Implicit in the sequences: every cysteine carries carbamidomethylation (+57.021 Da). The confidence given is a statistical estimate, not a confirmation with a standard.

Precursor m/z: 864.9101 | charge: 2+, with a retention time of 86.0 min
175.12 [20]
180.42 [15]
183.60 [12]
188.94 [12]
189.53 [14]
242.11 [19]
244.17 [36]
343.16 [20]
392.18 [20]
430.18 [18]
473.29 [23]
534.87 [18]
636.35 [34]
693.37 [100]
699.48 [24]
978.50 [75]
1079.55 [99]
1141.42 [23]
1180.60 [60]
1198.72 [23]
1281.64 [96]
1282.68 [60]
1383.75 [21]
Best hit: GMTGTTTTDGLGYGQIR
ID confidence: probable, 90%
Modifications: none
Theoretical neutral mass: 1727.8148 Da
Explained intensity: 63%
Bond coverage: 8 of 16
Protein match: Lipoprotein (Bd1400, Q6MN61)
Position in protein: 123-139
Species: Bdellovibrio bacteriovorus
Peak identities: y1+ (175.12); internal DGLG (343.16); y4+ (473.29); y5+ (636.35); y6+ (693.37); y9+ (978.50); y10+ (1079.55); y11+ (1180.60); y12+ (1281.64)

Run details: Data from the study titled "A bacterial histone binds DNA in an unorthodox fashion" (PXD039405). Experimental condition: organism: Bdellovibrio bacteriovorus; material: cells; extract: whole cell extract; method: Q Exactive, HCD, 120 min gradient. Protease: trypsin. Precursors were fragmented using HCD.